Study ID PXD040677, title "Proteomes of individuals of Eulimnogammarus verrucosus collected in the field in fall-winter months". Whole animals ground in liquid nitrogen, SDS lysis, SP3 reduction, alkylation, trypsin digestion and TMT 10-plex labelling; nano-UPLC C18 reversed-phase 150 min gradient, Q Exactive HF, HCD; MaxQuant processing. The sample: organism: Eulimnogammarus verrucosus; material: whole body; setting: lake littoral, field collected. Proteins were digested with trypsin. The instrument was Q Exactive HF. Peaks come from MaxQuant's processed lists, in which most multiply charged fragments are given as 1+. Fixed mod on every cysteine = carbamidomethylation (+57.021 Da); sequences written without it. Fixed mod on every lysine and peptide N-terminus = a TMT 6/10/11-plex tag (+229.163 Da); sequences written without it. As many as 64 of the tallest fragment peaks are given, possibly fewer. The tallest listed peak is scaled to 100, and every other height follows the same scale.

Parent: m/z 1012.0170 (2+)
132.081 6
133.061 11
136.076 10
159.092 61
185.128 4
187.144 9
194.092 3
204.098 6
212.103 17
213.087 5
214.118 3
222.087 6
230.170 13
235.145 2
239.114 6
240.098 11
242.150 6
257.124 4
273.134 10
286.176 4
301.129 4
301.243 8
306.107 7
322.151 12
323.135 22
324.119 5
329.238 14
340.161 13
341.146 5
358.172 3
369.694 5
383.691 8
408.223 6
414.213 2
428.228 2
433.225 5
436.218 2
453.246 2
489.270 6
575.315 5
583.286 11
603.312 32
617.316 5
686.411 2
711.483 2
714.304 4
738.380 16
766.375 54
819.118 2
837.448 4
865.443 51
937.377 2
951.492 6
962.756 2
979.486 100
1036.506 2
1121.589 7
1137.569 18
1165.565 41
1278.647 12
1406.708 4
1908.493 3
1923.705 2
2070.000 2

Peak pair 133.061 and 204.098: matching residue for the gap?
Measured gap 71.037 versus residue mass 71.037: a match to alanine (A).

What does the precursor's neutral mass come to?
In daltons, 2022.019, from (m/z − 1.00728) × 2.

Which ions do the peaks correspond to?
y1 at 133.061 | y2 at 204.098 | b1 at 329.238 | b2 at 489.270 | b3 at 603.312 | b4 at 766.375 | b5 at 865.443 | b6 at 979.486 | b7 at 1165.565 | b8 at 1278.647 | b9 at 1406.708 | y3-H2O at 257.124 | a1 at 301.243 | a3 at 575.315 | a4 at 738.380 | a5 at 837.448 | a6 at 951.492 | a7 at 1137.569 | IA internal at 185.128 | VN internal at 214.118 | IQ internal at 242.150 | NW-CO internal at 273.134 | TIA internal at 286.176 | NW internal at 301.129 | QQT-H2O internal at 340.161 | QQT internal at 358.172 | NWI internal at 414.213 | WIQ internal at 428.228 | immonium Y at 136.076 | immonium W at 159.092 | tag ion at 230.170

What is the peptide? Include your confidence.
VCNYVNWIQQTIAAN
Confidence: 99%

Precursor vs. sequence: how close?
The theoretical value, m/z 1012.0171, yields a relative error of -0.1 ppm.

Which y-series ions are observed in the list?
y1 and y2.

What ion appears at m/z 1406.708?
The annotation at m/z 1406.708 is b9, which stands for the first 9 residues (VCNYVNWIQ), charge 1+.